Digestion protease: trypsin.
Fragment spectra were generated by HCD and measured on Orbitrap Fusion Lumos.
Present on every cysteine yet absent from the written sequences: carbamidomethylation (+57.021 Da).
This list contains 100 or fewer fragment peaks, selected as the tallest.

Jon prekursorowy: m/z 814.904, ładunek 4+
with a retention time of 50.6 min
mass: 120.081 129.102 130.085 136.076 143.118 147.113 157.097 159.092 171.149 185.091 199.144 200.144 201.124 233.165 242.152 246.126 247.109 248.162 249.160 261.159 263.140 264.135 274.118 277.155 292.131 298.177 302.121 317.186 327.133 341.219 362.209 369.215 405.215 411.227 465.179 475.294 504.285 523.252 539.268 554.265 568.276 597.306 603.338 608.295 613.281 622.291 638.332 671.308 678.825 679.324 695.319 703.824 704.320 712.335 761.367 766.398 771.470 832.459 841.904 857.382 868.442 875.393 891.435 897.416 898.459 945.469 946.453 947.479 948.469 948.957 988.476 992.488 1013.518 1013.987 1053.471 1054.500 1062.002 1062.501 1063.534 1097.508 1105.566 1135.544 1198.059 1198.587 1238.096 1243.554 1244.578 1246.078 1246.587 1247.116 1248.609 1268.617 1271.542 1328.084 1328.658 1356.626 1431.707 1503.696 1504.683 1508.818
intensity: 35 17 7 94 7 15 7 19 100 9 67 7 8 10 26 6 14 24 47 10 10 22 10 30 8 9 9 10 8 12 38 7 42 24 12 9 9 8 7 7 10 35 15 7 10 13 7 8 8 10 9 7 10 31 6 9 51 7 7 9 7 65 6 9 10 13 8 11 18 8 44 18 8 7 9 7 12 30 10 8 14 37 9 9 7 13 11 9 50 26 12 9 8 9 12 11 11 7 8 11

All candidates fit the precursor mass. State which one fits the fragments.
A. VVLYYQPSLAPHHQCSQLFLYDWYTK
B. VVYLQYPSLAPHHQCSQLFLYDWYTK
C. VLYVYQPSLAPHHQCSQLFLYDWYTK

B
Matched b and y ion counts: 15 for A, 17 for B and 14 for C.

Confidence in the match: 99%
Fragment assignments:
Imm-F 120.081
y1-H2O 129.102
y1-NH3 130.085
Imm-Y 136.076
y1 147.113
PS-CO internal 157.097
Imm-W 159.092
a2 171.149
PS internal 185.091
b2 199.144
SL internal 201.124
LF-CO internal 233.165
LQ internal 242.152
y2 248.162
YL-CO internal 249.160
LF internal 261.159
VY internal 263.140
QY-CO internal 264.135
YL internal 277.155
QY internal 292.131
PSL internal 298.177
b3 362.209
PSLA internal 369.215
YLQ internal 405.215
y3 411.227
YDW internal 465.179
b4 475.294
VYLQ internal 504.285
y8(2+) 568.276
y4 597.306
b5 603.338
y5 712.335
y6-H2O 857.382
y6 875.393
y7 988.476
y16-NH3(2+) 1053.471
y16(2+) 1062.002
y17(2+) 1097.508
y8 1135.544
y20(2+) 1246.078
y9 1248.609